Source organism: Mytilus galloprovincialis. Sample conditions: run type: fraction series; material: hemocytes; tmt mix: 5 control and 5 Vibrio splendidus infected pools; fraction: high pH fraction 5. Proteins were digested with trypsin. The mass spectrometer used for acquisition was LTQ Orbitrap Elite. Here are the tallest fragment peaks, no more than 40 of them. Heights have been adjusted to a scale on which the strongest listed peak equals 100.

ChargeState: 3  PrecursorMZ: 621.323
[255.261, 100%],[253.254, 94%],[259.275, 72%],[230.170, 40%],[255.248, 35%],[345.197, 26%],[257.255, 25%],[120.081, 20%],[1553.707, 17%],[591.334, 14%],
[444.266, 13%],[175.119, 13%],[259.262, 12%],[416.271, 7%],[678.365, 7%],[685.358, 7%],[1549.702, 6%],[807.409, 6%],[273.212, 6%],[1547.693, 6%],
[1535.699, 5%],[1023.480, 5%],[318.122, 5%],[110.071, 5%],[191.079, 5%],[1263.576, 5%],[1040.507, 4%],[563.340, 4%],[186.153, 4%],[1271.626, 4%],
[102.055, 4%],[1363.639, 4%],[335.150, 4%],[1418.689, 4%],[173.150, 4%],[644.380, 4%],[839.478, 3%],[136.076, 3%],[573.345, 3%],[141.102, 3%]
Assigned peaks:
m/z 175.119: y1
m/z 335.150: y2
m/z 839.478: y4
m/z 1271.626: y8
m/z 1418.689: y9
m/z 345.197: b1
m/z 444.266: b2
m/z 591.334: b3
m/z 678.365: b4
m/z 807.409: b5
m/z 1023.480: b7
m/z 318.122: y2-NH3
m/z 416.271: a2
m/z 563.340: a3
m/z 102.055: imm(E)
m/z 120.081: imm(F)
m/z 230.170: tag ion
Plausible peptides:
* [TMT6plex]-DVFSETDK[TMT6plex]FC[Carbamidomethyl]R | very strong, 99%
Modified residues: a TMT 6/10/11-plex tag on the N-terminus, a TMT 6/10/11-plex tag on K8 and carbamidomethylation on C10; Elemental formula: C76[13C]8H130N18[15N]2O25S; Calculated mass: 1860.9446 Da; Matched intensity: 30%; From protein: U2-associated protein SR140 (MGAL_10B030996, A0A8B6BK12); Protein positions: 363-373; Taxon: Mytilus galloprovincialis